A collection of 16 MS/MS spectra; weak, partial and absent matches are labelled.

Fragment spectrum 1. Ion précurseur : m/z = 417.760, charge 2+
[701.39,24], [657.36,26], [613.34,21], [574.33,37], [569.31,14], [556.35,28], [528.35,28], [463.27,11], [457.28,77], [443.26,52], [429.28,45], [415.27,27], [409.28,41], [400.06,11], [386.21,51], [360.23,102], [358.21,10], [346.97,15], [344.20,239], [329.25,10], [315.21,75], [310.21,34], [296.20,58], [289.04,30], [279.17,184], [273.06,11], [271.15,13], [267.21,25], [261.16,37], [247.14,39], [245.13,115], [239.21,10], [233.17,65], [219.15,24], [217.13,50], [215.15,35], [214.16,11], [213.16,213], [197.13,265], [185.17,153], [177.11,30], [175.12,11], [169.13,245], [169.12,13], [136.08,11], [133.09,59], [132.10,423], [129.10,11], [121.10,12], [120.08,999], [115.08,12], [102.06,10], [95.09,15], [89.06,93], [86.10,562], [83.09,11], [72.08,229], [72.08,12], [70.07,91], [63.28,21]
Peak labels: 132.10 = y1 +L, 279.17 = y2 +F, 213.16 = b2 +VL, 360.23 = b3 +F, 457.28 = b4 +P, 556.35 = b5 +V, 185.17 = a2, 429.28 = a4, 528.35 = a5, 169.13 = int PV-CO, 197.13 = int PV, 217.13 = int FP-CO, 219.15 = int VF-CO, 245.13 = int FP, 247.14 = int VF, 344.20 = int FPV, 358.21 = int LFP, 70.07 = immonium P, 72.08 = immonium V, 86.10 = immonium L/I, 120.08 = immonium F
Assignment: VLFPVFL (good, 90%)
PTMs: none
From protein: Aminopeptidase (SMACR_00380, A0A8S8ZP02)
Position in protein: 597-603

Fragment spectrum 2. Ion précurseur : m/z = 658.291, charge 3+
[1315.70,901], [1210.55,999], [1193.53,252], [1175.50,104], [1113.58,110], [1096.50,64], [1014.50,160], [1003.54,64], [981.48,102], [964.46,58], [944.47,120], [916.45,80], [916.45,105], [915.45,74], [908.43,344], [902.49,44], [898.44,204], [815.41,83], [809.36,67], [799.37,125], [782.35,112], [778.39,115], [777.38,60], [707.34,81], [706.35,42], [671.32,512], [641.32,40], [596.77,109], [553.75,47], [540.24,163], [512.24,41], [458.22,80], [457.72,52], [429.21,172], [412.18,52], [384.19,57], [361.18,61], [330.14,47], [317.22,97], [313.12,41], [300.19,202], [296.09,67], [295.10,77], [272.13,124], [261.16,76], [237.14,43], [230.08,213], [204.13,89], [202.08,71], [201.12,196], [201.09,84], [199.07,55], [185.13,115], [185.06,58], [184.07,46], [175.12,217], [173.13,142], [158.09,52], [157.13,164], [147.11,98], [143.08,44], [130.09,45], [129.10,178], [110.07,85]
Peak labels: 175.12 = y1 +R, 457.72 = y7 2+, 158.09 = y1-NH3, 185.06 = b2-H2O, 110.07 = immonium H
Assignment: DSAQNAQEQSVHIESC(+71.04)R (speculative, 35%)

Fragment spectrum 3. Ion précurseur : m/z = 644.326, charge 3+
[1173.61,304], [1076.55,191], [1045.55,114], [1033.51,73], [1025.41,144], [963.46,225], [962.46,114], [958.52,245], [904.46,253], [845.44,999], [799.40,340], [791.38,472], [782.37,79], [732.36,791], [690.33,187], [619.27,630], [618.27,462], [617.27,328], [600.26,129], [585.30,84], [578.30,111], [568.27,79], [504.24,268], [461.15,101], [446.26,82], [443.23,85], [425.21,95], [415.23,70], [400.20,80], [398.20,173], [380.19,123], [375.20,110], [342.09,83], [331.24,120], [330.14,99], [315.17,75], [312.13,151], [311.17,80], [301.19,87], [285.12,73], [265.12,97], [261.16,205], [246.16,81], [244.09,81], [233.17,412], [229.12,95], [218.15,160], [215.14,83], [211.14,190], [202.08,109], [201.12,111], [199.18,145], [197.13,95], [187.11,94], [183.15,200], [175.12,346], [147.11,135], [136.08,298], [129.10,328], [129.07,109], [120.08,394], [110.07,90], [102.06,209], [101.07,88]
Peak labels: 147.11 = y1 +K, 218.15 = y2 +A, 331.24 = y3 +L, 446.26 = y4 +D, 690.33 = y6 +S(+27.99)E, 791.38 = y7 +T, 904.46 = y8 +L, 1033.51 = y9 +E, 585.30 = b5, 799.40 = b7 +VD, 400.20 = b7 2+, 129.10 = y1-H2O, 201.12 = y2-NH3, 211.14 = b2-NH3, 568.27 = b5-NH3, 782.37 = b7-NH3, 102.06 = immonium E
Assignment: VKENNVDVELTS(+27.99)EDLAK (good, 85%)
PTMs: formylation on S12

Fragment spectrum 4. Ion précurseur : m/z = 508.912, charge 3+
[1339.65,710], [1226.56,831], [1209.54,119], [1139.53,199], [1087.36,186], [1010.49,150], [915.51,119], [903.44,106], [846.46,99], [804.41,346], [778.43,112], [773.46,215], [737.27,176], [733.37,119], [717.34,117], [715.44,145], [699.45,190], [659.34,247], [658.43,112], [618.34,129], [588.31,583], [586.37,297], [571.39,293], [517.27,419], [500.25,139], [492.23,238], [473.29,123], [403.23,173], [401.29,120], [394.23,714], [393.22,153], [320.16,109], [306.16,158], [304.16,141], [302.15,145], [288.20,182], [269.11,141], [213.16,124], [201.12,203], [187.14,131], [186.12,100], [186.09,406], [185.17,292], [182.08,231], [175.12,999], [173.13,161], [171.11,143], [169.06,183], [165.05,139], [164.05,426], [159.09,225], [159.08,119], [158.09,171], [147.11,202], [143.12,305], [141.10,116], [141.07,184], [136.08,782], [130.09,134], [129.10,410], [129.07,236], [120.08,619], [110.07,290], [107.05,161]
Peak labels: 175.12 = y1 +R, 304.16 = y2 +E, 403.23 = y3 +V, 517.27 = y4 +N, 588.31 = y5 +A, 659.34 = y6 +A, 1010.49 = y9 +E(+21.98)SL, 1139.53 = y10 +E, 1226.56 = y11 +S, 1339.65 = y12 +L, 186.09 = b2 +AN, 500.25 = y4-NH3, 1209.54 = y11-NH3, 169.06 = b2-NH3, 158.09 = a2
Assignment: ANLSEESLAANVER and a sodium ion in place of a proton (+21.982 Da), position not fixed by the fragments (good, 90%)
From protein: 60S ribosomal protein L13 (SMACR_12601, A0A8S8ZXY5)
Position in protein: 102-115

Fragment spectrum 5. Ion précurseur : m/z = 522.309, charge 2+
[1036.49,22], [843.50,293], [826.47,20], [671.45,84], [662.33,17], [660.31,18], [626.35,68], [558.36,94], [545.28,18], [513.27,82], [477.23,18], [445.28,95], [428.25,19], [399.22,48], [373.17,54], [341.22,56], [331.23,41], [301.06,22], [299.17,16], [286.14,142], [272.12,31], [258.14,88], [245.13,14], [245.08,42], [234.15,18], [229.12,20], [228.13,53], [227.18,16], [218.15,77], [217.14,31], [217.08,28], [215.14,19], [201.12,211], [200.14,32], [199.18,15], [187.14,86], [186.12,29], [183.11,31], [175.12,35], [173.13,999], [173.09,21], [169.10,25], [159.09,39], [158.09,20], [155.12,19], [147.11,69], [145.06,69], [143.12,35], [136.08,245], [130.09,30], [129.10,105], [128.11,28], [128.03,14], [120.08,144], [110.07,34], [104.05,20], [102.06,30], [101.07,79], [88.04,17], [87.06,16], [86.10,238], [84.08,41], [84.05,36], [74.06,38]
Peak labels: 147.11 = y1 +K, 218.15 = y2 +A, 331.23 = y3 +I, 445.28 = y4 +N, 558.36 = y5 +L, 671.45 = y6 +L, 843.50 = y7 +D(+57.02), 201.12 = b2 +TV, 373.17 = b3 +D(+57.02), 826.47 = b7, 129.10 = y1-H2O, 130.09 = y1-NH3, 200.14 = y2-H2O, 428.25 = y4-NH3, 183.11 = b2-H2O, 74.06 = a1, 173.13 = a2, 199.18 = int LL-CO, 227.18 = int LL, 228.13 = int LN, 258.14 = int D(+57.02)L-CO, 272.12 = int VD(+57.02), 286.14 = int D(+57.02)L, 299.17 = int NIA, 341.22 = int LLN, 399.22 = int D(+57.02)LL, 513.27 = int D(+57.02)LLN, 84.08 = immonium K-NH3, 86.10 = immonium L/I, 87.06 = immonium N
Assignment: TVD(+57.02)LLNIAK (fair, 75%)

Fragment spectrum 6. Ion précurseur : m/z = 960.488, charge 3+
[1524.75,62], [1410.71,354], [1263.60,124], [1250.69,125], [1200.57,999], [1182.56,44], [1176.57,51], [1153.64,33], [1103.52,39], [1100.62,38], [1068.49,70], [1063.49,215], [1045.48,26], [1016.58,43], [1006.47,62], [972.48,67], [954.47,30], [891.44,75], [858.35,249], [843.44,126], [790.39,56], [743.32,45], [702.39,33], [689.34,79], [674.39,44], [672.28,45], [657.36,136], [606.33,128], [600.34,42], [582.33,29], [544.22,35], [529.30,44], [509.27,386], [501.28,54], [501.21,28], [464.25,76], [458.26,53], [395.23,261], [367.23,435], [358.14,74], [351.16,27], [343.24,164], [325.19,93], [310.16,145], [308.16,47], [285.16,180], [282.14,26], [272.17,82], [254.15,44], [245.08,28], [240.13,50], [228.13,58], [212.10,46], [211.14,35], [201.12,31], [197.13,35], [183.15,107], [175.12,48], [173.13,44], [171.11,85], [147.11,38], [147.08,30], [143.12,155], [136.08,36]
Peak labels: 175.12 = y1 +R, 272.17 = y2 +P, 501.28 = y5 +GTA, 689.34 = y7 +GM, 790.39 = y8 +T, 891.44 = y9 +T, 1006.47 = y10 +D, 1063.49 = y11 +G, 1176.57 = y12 +L, 1263.60 = y13 +S, 171.11 = b2 +VA, 1045.48 = y11-H2O, 240.13 = b3-H2O, 143.12 = a2, 954.47 = p-NH3 3+
Assignment: VASIATTLLEMGADEISLGDTTGMGTAPR selected as M+1 (good, 90%)
PTMs: none
From protein: hydroxymethylglutaryl-CoA lyase (SMACR_04155, A0A8S8ZMD5)
Position in protein: 253-281

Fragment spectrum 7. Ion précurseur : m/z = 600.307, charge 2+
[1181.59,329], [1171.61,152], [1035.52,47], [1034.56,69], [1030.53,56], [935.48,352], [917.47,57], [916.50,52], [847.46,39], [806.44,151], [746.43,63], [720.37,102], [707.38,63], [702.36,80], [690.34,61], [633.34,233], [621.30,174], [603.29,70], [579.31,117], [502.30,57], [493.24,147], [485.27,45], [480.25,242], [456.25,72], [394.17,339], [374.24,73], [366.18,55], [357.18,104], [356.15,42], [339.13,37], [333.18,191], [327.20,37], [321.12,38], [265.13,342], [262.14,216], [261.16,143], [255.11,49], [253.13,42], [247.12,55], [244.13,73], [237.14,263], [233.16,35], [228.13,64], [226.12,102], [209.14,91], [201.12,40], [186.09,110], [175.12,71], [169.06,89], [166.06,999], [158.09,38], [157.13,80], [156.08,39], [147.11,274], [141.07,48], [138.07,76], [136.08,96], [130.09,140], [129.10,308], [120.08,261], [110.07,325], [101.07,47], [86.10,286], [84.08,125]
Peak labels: 147.11 = y1 +K, 262.14 = y2 +D, 333.18 = y3 +A, 480.25 = y4 +F, 579.31 = y5 +V, 806.44 = y7 +VQ, 935.48 = y8 +E, 1034.56 = y9 +V, 166.06 = b1 +(+27.99)-H, 265.13 = b2 +V, 394.17 = b3 +E, 493.24 = b4 +V, 621.30 = b5 +Q, 720.37 = b6 +V, 129.10 = y1-H2O, 130.09 = y1-NH3, 244.13 = y2-H2O, 690.34 = y6-NH3, 917.47 = y8-H2O, 247.12 = b2-H2O, 603.29 = b5-H2O, 702.36 = b6-H2O, 138.07 = a1, 237.14 = a2, 366.18 = a3, 228.13 = int VQ, 327.20 = int VQV, 357.18 = int EVQ, 456.25 = int VEVQ, 84.08 = immonium K-NH3, 101.07 = immonium Q, 110.07 = immonium H, 120.08 = immonium F
Assignment: (+27.99)-HVEVQVFADK (good, 90%)
PTMs: formylation on the N-terminus
From protein: Uncharacterized protein (SMACR_01282, A0A8S8ZXI4)
Position in protein: 258-267

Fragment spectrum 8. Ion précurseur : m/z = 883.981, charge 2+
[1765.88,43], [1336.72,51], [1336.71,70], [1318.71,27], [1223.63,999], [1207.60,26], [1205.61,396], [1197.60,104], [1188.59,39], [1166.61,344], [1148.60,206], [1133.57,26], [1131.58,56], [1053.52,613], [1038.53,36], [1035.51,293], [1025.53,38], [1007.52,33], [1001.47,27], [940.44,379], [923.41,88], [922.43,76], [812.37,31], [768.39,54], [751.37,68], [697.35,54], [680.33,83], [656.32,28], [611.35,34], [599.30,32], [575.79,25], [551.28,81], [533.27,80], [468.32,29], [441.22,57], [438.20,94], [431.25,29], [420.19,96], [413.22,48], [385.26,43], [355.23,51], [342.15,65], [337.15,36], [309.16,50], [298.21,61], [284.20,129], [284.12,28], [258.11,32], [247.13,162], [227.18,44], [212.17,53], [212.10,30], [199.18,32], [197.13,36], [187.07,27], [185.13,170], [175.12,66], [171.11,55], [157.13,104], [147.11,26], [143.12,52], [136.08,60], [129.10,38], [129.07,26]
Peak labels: 247.13 = y2 +LD, 431.25 = y4 +LA, 697.35 = b7, 768.39 = b8 +A, 940.44 = b10 +GD, 1053.52 = b11 +I, 1166.61 = b12 +L, 1223.63 = b13 +G, 1336.71 = b14 +I, 337.15 = b4-NH3, 438.20 = b5-NH3, 551.28 = b6-NH3, 680.33 = b7-NH3, 751.37 = b8-NH3, 922.43 = b10-H2O, 923.41 = b10-NH3, 1035.51 = b11-H2O, 1148.60 = b12-H2O, 1205.61 = b13-H2O, 1318.71 = b14-H2O, 1025.53 = a11, 129.07 = int GA, 143.12 = int LG-CO, 157.13 = int LA-CO, 171.11 = int LG, 185.13 = int LA, 199.18 = int IL-CO, 227.18 = int IL, 258.11 = int EAG, 284.20 = int ILG, 298.21 = int ILA, 355.23 = int GILA
Assignment: QPGATLEAGDILGILALD (good, 90%)
PTMs: none
From protein: Biotin carboxylase (SMACR_09567, A0A8S8ZG96)
Position in protein: 745-762

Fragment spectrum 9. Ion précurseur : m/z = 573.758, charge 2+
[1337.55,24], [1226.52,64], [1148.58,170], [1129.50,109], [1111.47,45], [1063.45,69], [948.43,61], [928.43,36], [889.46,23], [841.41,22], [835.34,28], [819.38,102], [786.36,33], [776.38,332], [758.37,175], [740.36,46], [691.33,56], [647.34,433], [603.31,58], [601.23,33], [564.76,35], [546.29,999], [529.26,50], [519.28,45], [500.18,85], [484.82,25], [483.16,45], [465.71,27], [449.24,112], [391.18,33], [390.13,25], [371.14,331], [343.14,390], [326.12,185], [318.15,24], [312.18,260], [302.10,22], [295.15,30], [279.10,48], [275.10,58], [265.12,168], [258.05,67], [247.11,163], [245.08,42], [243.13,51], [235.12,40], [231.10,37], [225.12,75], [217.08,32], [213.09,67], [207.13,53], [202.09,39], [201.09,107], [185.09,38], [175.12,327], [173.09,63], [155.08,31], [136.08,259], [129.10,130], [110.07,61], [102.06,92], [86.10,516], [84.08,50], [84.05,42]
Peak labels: 175.12 = y1 +R, 312.18 = y2 +H, 449.24 = y3 +H, 546.29 = y4 +P, 647.34 = y5 +T, 776.38 = y6 +E, 258.05 = b2 +C(+57.02)N(-17.03), 371.14 = b3 +I, 500.18 = b4 +E, 601.23 = b5 +T, 835.34 = b7 +PH, 295.15 = y2-NH3, 529.26 = y4-NH3, 758.37 = y6-H2O, 483.16 = b4-NH3, 343.14 = a3, 564.76 = p-H2O 2+, 207.13 = int PH-CO, 213.09 = int ET-H2O, 225.12 = int IE-H2O, 231.10 = int ET, 235.12 = int PH, 243.13 = int IE, 84.05 = immonium E-H2O, 86.10 = immonium L/I, 102.06 = immonium E, 110.07 = immonium H
Assignment: C(+57.02)N(-17.03)IETPHHR (fair, 75%)

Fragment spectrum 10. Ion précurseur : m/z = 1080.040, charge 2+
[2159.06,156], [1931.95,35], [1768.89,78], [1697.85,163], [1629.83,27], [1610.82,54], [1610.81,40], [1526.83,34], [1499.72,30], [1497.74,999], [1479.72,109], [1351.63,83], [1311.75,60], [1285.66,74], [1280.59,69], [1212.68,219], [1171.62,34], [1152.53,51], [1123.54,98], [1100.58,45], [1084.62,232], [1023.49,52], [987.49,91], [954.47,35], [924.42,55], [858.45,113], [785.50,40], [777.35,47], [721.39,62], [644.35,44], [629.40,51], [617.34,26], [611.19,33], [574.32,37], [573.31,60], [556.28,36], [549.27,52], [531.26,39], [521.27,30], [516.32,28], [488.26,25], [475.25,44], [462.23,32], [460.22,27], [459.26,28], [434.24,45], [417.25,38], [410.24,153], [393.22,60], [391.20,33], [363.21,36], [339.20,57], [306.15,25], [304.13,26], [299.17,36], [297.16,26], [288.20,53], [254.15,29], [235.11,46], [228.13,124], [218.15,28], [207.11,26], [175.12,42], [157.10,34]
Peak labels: 218.15 = y2 +AK, 475.25 = y4 +EQ, 574.32 = y5 +V, 721.39 = y6 +F, 858.45 = y7 +H, 987.49 = y8 +E, 1100.58 = y9 +I, 1171.62 = y10 +A, 1285.66 = y11 +N, 1497.74 = y13 +PD, 1610.81 = y14 +L, 1697.85 = y15 +S, 1768.89 = y16 +A, 1931.95 = y17 +Y, 157.10 = b2 +GV, 228.13 = b3 +A, 391.20 = b4 +Y, 462.23 = b5 +A, 549.27 = b6 +S, 1479.72 = y13-H2O, 531.26 = b6-H2O, 644.35 = b7-H2O, 434.24 = a5, 521.27 = a6, 207.11 = int AY-CO, 235.11 = int AY, 299.17 = int NAI, 306.15 = int AYA
Assignment: GVAYASLPDNAIEHFVEQAK (firm, 99%)
PTMs: none
From protein: Pyruvate carboxylase (SMACR_05967, A0A8S8ZUM7)
Position in protein: 621-640

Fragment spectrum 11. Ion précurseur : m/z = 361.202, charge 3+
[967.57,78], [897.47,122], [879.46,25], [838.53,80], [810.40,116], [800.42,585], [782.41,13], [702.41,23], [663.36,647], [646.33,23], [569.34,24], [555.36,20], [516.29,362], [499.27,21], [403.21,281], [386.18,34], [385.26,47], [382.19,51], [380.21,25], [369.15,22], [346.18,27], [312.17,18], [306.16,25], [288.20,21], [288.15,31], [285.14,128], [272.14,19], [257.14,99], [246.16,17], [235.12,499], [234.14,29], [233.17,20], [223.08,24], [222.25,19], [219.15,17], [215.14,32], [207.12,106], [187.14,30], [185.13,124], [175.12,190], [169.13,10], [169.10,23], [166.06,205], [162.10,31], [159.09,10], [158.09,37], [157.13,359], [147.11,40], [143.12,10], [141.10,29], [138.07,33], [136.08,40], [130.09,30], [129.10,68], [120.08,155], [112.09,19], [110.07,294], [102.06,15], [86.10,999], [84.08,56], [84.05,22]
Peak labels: 175.12 = y1 +R, 346.18 = y3 +GN, 403.21 = y4 +G, 516.29 = y5 +I, 663.36 = y6 +F, 800.42 = y7 +H, 897.47 = y8 +P, 185.13 = b2 +LA, 158.09 = y1-NH3, 272.14 = y2-NH3, 386.18 = y4-NH3, 499.27 = y5-NH3, 646.33 = y6-NH3, 157.13 = a2, 141.10 = int AP-CO, 169.10 = int AP, 207.12 = int PH-CO, 235.12 = int PH, 257.14 = int HF-CO, 285.14 = int HF, 306.16 = int APH, 382.19 = int PHF, 86.10 = immonium L/I, 110.07 = immonium H, 112.09 = immonium R-NH3, 120.08 = immonium F
Assignment: LAPHFIGGNR (firm, 99%)
PTMs: none
From protein: Biotin carboxylase (SMACR_09567, A0A8S8ZG96)
Position in protein: 21-30

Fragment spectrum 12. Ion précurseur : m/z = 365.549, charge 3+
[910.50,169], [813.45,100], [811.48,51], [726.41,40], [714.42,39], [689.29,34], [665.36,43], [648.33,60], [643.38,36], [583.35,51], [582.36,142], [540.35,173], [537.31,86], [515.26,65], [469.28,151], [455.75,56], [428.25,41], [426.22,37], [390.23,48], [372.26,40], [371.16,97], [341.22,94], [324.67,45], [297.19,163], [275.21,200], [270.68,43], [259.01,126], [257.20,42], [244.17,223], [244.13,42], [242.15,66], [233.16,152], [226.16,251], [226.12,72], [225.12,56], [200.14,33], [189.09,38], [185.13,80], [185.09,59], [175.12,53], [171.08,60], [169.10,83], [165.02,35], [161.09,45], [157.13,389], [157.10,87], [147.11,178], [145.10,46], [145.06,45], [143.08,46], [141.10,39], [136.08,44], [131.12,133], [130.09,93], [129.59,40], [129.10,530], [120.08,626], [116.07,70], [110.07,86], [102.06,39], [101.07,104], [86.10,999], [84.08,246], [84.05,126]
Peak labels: 147.11 = y1 +K, 244.17 = y2 +P, 372.26 = y3 +K, 540.35 = y5 +PA, 270.68 = y5 2+, 726.41 = y7 +GE, 813.45 = y8 +S, 910.50 = y9 +P, 455.75 = y9 2+, 185.13 = b2 +AL, 129.10 = y1-H2O, 130.09 = y1-NH3, 226.16 = y2-H2O, 157.13 = a2, 297.19 = int PAK, 371.16 = int PSGE, 84.05 = immonium E-H2O, 84.08 = immonium K-NH3, 86.10 = immonium L/I, 102.06 = immonium E
Assignment: ALPSGEPAKPK (good, 90%)
PTMs: none
From protein: 26S proteasome regulatory subunit RPN2 (SMACR_08623, A0A8S8ZDR2)
Position in protein: 354-364

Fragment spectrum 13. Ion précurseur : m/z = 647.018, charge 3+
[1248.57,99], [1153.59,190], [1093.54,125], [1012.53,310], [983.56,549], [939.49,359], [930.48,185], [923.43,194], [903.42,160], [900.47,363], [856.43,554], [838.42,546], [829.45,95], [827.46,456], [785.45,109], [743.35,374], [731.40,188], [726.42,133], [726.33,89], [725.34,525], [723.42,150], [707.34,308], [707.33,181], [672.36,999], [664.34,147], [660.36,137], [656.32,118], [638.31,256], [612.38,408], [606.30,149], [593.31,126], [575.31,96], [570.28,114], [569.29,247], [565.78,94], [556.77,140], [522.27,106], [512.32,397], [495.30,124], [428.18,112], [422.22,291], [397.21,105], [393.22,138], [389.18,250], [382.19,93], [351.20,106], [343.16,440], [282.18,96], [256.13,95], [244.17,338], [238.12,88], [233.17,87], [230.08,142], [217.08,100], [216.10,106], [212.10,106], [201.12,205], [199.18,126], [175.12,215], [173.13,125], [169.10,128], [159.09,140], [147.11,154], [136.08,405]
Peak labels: 147.11 = y1 +K, 244.17 = y2 +P, 612.38 = y6, 726.42 = y7 +N, 827.46 = y8 +T, 983.56 = y10 +GV, 422.22 = b4, 569.29 = b5 +F, 656.32 = b6 +S, 743.35 = b7 +S, 856.43 = b8 +L, 1012.53 = b10 +VG, 638.31 = b6-H2O, 725.34 = b7-H2O, 726.33 = b7-NH3, 838.42 = b8-H2O, 238.12 = int PAS-H2O, 256.13 = int PAS
Assignment: HGQVFSSLVGVTNPASLPK selected as M+1 (firm, 99%)
PTMs: none
From protein: Uncharacterized protein (SMACR_01372, A0A8S8ZR25)
Position in protein: 511-529

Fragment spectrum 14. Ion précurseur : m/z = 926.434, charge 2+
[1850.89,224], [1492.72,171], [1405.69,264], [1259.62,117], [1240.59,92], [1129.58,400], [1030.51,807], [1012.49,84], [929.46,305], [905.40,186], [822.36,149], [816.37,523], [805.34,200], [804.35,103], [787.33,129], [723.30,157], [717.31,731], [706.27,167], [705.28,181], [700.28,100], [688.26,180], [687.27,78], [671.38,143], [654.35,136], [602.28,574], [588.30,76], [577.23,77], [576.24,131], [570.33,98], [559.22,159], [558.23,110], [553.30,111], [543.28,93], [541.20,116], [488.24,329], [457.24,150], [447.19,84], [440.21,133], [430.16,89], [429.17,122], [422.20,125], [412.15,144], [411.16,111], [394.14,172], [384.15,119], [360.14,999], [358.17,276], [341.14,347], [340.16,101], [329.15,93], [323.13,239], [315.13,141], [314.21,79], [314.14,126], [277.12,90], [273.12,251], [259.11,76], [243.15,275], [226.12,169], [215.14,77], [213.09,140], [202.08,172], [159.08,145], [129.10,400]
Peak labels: 360.14 = y3 +PS(+27.99)E, 488.24 = y4 +K, 602.28 = y5 +N, 717.31 = y6 +D, 816.37 = y7 +V, 929.46 = y8 +L, 1030.51 = y9 +T, 1129.58 = y10 +V, 1405.69 = y12 +FE, 159.08 = b2 +TG, 273.12 = b3 +N, 447.19 = b5 +SS, 723.30 = b7 +FE, 822.36 = b8 +V, 1492.72 = b14, 700.28 = y6-NH3, 1012.49 = y9-H2O, 429.17 = b5-H2O, 430.16 = b5-NH3, 576.24 = b6-H2O, 577.23 = b6-NH3, 705.28 = b7-H2O, 706.27 = b7-NH3, 804.35 = b8-H2O, 805.34 = b8-NH3, 905.40 = b9-H2O, 202.08 = int NS, 213.09 = int PS(+27.99), 215.14 = int TL, 243.15 = int NK, 259.11 = int GNS, 277.12 = int FE, 314.21 = int VTL, 329.15 = int VDN, 358.17 = int DNK, 457.24 = int VDNK
Assignment: TGNSSFEVTLVDNKPS(+27.99)E (good, 85%)
PTMs: formylation on S16
From protein: APP protein (app, Q50JB7)
Position in protein: 192-208

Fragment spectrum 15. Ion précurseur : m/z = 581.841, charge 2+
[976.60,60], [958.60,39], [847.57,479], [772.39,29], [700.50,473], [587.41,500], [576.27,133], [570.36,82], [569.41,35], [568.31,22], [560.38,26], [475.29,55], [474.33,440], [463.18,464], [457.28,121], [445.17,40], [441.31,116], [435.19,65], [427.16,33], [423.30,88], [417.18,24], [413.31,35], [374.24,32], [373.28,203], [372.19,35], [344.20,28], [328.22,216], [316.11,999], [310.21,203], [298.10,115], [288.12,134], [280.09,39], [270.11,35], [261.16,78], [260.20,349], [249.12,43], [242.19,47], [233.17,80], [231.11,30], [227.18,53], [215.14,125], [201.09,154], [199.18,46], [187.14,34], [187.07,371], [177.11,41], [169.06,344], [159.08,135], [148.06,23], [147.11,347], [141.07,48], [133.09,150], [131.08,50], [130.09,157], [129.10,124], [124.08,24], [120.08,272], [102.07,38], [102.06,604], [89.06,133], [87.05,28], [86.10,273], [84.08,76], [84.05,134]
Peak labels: 147.11 = y1 +K, 260.20 = y2 +L, 373.28 = y3 +L, 474.33 = y4 +T, 587.41 = y5 +L, 700.50 = y6 +L, 847.57 = y7 +F, 976.60 = y8 +E, 187.07 = b2 +(+27.99)-SA, 316.11 = b3 +E, 463.18 = b4 +F, 576.27 = b5 +L, 129.10 = y1-H2O, 130.09 = y1-NH3, 242.19 = y2-H2O, 569.41 = y5-H2O, 958.60 = y8-H2O, 169.06 = b2-H2O, 298.10 = b3-H2O, 445.17 = b4-H2O, 772.39 = b7-H2O, 159.08 = a2, 288.12 = a3, 435.19 = a4, 187.14 = int LT-CO, 199.18 = int LL-CO, 201.09 = int AE, 215.14 = int LT, 227.18 = int LL, 233.17 = int FL-CO, 261.16 = int FL, 310.21 = int LLT-H2O, 328.22 = int LLT, 441.31 = int LLTL, 84.05 = immonium E-H2O, 84.08 = immonium K-NH3, 86.10 = immonium L/I, 102.06 = immonium E, 120.08 = immonium F
Assignment: (+27.99)-SAEFLLTLLK (fair, 80%) / S(+27.99)AEFLLTLLK (speculative, 10%)
Same sequence; the site is what is uncertain.
From protein: Large ribosomal subunit protein uL22 (SMACR_02562, A0A8S8ZDH9)
Position in protein: 87-96

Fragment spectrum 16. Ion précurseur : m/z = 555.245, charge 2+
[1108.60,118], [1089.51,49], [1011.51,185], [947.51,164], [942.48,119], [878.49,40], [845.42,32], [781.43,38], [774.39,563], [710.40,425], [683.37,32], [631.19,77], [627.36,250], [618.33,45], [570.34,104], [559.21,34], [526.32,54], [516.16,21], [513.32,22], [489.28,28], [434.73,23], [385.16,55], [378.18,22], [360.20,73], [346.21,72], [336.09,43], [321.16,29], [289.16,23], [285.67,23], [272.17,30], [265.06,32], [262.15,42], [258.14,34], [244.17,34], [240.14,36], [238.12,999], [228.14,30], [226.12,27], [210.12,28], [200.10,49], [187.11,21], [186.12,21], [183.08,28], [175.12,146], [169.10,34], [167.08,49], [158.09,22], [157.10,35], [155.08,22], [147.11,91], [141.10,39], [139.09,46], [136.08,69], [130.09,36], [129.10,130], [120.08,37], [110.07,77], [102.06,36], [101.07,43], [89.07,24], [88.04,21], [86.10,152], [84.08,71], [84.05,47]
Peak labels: 175.12 = y1 +R, 289.16 = y2 +N, 360.20 = y3 +A, 570.34 = y5 +PI, 285.67 = y5 2+, 627.36 = y6 +G, 774.39 = y7 +M(+15.99), 845.42 = y8 +A, 942.48 = y9 +P, 265.06 = b2 +S(+79.97)P, 336.09 = b3 +A, 158.09 = y1-NH3, 710.40 = y7-CH4SO, 781.43 = y8-CH4SO, 878.49 = y9-CH4SO, 167.08 = b2-H3PO4, 238.12 = b3-H3PO4, 385.16 = b4-H3PO4, 141.10 = int PA-CO, 155.08 = int GP, 169.10 = int PA, 86.10 = immonium L/I
Assignment: S(+79.97)PAM(+15.99)GPIANR (firm, 99%)
PTMs: phosphorylation on S1 and oxidation on M4

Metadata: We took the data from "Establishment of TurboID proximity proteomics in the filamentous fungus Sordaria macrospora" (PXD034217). Species of origin: Sordaria macrospora. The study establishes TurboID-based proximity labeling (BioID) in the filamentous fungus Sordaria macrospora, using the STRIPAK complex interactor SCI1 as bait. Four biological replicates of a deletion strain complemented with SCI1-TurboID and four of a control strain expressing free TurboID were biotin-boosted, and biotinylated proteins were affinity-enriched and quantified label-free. enzyme=trypsin. The data come from Q Exactive HF. Fragments with a clear isotope pattern were recalculated as singly charged ions.